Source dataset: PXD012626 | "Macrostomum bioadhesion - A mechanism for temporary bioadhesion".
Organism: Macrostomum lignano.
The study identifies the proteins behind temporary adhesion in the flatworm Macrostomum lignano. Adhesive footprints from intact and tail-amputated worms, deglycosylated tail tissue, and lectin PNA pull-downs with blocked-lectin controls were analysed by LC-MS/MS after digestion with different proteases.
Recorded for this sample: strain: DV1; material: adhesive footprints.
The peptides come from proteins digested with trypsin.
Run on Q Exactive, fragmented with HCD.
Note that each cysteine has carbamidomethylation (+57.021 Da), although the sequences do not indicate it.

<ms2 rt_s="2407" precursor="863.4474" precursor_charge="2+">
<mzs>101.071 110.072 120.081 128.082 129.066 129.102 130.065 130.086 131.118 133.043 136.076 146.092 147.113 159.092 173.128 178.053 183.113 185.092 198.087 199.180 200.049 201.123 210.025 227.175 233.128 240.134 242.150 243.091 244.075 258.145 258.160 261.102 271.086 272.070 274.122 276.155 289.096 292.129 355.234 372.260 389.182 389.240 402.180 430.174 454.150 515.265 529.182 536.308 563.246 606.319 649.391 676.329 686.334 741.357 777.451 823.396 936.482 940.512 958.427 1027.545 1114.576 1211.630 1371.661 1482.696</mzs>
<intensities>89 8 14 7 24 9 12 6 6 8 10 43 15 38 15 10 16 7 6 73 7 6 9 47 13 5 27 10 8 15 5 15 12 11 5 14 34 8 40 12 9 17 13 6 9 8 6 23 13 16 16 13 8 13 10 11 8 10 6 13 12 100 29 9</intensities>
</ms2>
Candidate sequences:
* ILQCPSSYQLFLEK - firm, 99%
Modifications: only the fixed ones
Calculated monoisotopic mass: 1724.8807 Da
Precursor mass error: -0.3 ppm
Matched intensity: 69%
Stretches of unproven order: none
Peak labels: imm Q = 101.071, imm F = 120.081, y1-H2O = 129.102, y1-NH3 = 130.086, imm C(cam) = 133.043, imm Y = 136.076, y1 = 147.113, internal PS = 185.092, a2 = 199.180, b2 = 227.175, internal LQ = 242.150, y2-H2O = 258.145, internal QC-CO = 261.102, y2 = 276.155, internal QC = 289.096, internal YQ = 292.129, b3 = 355.234, y3 = 389.240, internal LQC = 402.180, b4 = 515.265, y4 = 536.308, internal PSSYQ = 563.246, y10²⁺ = 606.319, y5 = 649.391, internal PSSYQL = 676.329, y11²⁺ = 686.334, y12-H2O²⁺ = 741.357, y6 = 777.451, y7 = 940.512, y8 = 1027.545, y9 = 1114.576, y10 = 1211.630, y11 = 1371.661, y12-NH3 = 1482.696